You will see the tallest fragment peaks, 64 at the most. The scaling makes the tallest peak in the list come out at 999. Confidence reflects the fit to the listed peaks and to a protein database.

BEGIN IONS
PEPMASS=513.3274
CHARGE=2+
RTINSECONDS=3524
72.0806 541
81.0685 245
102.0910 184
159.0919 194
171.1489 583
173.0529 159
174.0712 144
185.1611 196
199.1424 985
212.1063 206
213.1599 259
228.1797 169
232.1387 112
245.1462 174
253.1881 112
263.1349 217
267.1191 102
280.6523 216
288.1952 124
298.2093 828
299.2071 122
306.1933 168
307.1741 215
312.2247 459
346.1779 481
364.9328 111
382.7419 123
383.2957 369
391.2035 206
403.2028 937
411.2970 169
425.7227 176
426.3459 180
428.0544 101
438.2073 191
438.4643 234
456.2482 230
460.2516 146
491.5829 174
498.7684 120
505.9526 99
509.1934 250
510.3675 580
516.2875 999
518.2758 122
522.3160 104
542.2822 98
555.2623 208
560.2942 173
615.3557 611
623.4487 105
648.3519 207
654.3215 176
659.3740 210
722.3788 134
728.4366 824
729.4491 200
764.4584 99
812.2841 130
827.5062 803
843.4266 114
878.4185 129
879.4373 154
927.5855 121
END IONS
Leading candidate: VVVLVIGGGGR (99%)
Elemental formula: C46H84N14O12
Monoisotopic mass: 1024.6393 Da
Mass error: +0.9 ppm
Share of listed intensity explained: 54%
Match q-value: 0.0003
From protein: phosphoribosylamine--glycine ligase (L484_002332, W9R8C0)
Residues: 69-79
Stretches of unproven order: G10-R11
Labelled peaks: imm(V) (72.0806), a2 (171.1489), b2 (199.1424), int VL (213.1599), y2 (232.1387), b3 (298.2093), int VVL (312.2247), y4 (346.1779), y5 (403.2028), b4 (411.2970), b5 (510.3675), y6 (516.2875), y7 (615.3557), b6 (623.4487), y8 (728.4366), y9 (827.5062)

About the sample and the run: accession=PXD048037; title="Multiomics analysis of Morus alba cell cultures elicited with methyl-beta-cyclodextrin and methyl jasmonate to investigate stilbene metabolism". Biological source: Morus alba. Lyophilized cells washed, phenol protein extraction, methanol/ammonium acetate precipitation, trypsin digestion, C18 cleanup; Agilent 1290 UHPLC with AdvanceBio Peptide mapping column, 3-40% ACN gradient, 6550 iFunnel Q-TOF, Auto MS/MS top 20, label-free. The sample: material: suspension culture cells; extract: total protein, phenol extraction, tryptic digest. Proteolysis was carried out with trypsin. Tandem mass spectra were obtained on 6550 iFunnel Q-TOF LC/MS by means of CID fragmentation.